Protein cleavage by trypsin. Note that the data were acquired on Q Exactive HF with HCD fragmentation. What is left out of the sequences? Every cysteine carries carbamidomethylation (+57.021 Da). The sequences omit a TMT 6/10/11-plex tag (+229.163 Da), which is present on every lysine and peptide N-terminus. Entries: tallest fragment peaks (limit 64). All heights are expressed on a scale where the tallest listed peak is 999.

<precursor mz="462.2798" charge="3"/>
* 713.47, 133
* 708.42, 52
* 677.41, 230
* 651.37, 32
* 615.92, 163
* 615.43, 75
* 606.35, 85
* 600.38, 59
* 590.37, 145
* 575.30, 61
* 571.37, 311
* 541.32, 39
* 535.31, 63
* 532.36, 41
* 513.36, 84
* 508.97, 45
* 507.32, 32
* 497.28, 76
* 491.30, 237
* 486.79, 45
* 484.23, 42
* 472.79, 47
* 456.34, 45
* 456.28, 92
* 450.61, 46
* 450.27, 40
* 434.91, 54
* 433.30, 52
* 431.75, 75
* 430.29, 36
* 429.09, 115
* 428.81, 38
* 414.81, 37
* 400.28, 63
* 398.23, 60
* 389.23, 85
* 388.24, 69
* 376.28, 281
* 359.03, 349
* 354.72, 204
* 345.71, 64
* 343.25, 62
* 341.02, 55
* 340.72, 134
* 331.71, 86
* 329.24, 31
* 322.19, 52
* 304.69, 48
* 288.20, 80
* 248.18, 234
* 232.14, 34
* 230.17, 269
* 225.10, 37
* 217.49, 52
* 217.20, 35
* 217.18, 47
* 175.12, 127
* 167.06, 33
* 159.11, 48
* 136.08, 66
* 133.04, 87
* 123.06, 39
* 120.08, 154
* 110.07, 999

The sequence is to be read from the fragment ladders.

A precursor at m/z 462.2798 with charge 3+ means a neutral mass of 1383.818 Da.

y ladder as read from the C-terminus, with water plus a proton (19.018) as the base:
y1 376.28: +357.26 = K(+229.16)
y2 491.30: +115.02 = D
y3 590.37: +99.07 = V
y4 677.41: +87.04 = S
Delta (MH+ - last y): 707.41 = a gap, not read here

b series, reading in from the N-terminus, initial value a proton (1.007):
b1 343.25: +342.24 = L/I with the terminal +229.16
b2 456.34: +113.09 = L/I
b3 571.37: +115.03 = a mass that would fit D
b4 708.42: +137.05 = H

From these steps alone: LL(115.03 Da)HSVDK. I and L are not distinguished.

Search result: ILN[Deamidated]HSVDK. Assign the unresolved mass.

115.03 = N[Deamidated] (calculated 115.027)
Its calculated mass is 1383.813 Da, and the precursor gives 1383.818.

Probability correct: 99%
Peak assignments:
- 376.28: y1 +K
- 491.30: y2 +D
- 590.37: y3 +V
- 677.41: y4 +S
- 343.25: b1 +I
- 456.34: b2 +L
- 571.37: b3 +N[Deamidated]
- 708.42: b4 +H
- 354.72: b4^2+
- 398.23: b5^2+ +S
- 345.71: b4-18^2+
- 389.23: b5-18^2+
- 456.28: prec-18^3+
- 225.10: int. HS
- 110.07: immonium H
- 230.17: whole tag